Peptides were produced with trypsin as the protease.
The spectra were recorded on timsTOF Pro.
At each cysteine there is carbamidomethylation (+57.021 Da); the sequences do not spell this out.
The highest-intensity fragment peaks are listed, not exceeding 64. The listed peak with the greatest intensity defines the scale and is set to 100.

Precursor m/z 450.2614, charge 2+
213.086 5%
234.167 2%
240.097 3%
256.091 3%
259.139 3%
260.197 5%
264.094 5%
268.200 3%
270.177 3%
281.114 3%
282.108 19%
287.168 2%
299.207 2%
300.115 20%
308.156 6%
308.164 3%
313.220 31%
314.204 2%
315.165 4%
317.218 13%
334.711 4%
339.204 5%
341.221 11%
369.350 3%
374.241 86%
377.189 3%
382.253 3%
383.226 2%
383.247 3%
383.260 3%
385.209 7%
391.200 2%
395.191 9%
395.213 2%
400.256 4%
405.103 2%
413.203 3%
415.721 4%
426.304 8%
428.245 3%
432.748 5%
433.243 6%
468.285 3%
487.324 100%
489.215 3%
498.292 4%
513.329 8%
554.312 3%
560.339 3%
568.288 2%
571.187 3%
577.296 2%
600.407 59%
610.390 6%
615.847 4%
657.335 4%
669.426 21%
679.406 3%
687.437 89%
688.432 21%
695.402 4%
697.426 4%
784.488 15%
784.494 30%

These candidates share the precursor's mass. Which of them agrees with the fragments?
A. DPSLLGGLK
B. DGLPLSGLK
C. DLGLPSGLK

Option: A; peptide: DPSLLGGLK. b and y ions with a match: 10 for A, 3 for B and 3 for C.

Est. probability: 0.99
Fragment annotation:
* 487.324 = y5
* 687.437 = y7
* 374.241 = y4
* 600.407 = y6
* 784.494 = y8
* 669.426 = y7-H2O
* 300.115 = b3
* 282.108 = b3-H2O
* 317.218 = y3
* 341.221 = int. LLGG
* 395.191 = b4-H2O
* 385.209 = a4
* 213.086 = b2
* 260.197 = y2
* 468.285 = int. PSLLG
* 413.203 = b4
* 299.207 = y3-H2O